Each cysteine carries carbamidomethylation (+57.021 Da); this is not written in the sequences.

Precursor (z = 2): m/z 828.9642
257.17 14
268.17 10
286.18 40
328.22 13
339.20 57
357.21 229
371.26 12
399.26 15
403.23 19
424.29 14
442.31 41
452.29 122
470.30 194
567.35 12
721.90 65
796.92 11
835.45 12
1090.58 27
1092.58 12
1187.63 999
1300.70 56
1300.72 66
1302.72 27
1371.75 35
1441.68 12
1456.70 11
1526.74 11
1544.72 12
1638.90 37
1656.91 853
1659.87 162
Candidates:
1. TIAALPGK[Lactyl]ESTLGQAK (35%)
Labelled peaks:
257.17 14 ?
268.17 10 b3-H2O
286.18 40 b3
328.22 13 ?
339.20 57 b4-H2O
357.21 229 b4
371.26 12 ?
399.26 15 ?
403.23 19 y4
424.29 14 ?
442.31 41 a5
452.29 122 b5-H2O
470.30 194 b5
567.35 12 b6
721.90 65 y14²⁺
796.92 11 ?
835.45 12 ?
1090.58 27 y10
1092.58 12 ?
1187.63 999 y11
1300.70 56 y12
1300.72 66 ?
1302.72 27 ?
1371.75 35 y13
1441.68 12 ?
1456.70 11 ?
1526.74 11 ?
1544.72 12 ?
1638.90 37 ?
1656.91 853 p
1659.87 162 ?

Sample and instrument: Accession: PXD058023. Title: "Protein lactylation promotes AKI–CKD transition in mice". Species: Mus musculus. Sample conditions: material: kidney. enzyme=trypsin. MS instrument: timsTOF Pro. Processing: isotope clusters collapsed and converted to charge 1; other peaks left as measured.